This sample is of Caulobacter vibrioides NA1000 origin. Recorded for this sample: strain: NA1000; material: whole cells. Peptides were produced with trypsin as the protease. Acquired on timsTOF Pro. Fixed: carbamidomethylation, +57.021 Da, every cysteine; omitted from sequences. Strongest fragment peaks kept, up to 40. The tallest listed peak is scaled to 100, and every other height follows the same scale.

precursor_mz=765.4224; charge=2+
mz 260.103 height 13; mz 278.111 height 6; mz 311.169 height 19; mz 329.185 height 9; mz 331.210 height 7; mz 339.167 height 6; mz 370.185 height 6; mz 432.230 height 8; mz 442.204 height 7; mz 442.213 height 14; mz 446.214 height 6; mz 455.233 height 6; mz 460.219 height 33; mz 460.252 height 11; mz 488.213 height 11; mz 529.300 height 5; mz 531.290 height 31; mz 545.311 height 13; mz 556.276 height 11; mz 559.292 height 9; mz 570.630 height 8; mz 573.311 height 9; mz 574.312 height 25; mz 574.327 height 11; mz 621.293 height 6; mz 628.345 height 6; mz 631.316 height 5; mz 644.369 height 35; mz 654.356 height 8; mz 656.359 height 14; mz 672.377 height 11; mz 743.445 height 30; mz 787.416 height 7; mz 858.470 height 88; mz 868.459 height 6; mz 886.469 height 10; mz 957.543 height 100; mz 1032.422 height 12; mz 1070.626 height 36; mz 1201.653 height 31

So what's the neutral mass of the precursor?
With 1.00728 as the proton mass, (m/z − 1.00728) × 2 = 1528.830 Da.

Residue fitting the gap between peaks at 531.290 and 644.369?
The peaks are 113.079 apart, matching leucine or isoleucine (L/I) with residue mass 113.084.

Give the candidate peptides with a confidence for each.
1. LSQMLVDVLAEGVR (confidence 0.99)

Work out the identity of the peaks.
331.210: y(3)
460.252: y(4)
531.290: y(5)
644.369: y(6)
743.445: y(7)
858.470: y(8)
957.543: y(9)
1070.626: y(10)
1201.653: y(11)
329.185: b(3)
460.219: b(4)
573.311: b(5)
672.377: b(6)
787.416: b(7)
886.469: b(8)
656.359: y(12)-H2O^2
311.169: b(3)-H2O
442.213: b(4)-H2O
556.276: b(5)-NH3
654.356: b(6)-H2O
868.459: b(8)-H2O
432.230: a(4)
545.311: a(5)

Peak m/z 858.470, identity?
The peak at m/z 858.470 is y(8): the last 8 residues (DVLAEGVR), charge 1+.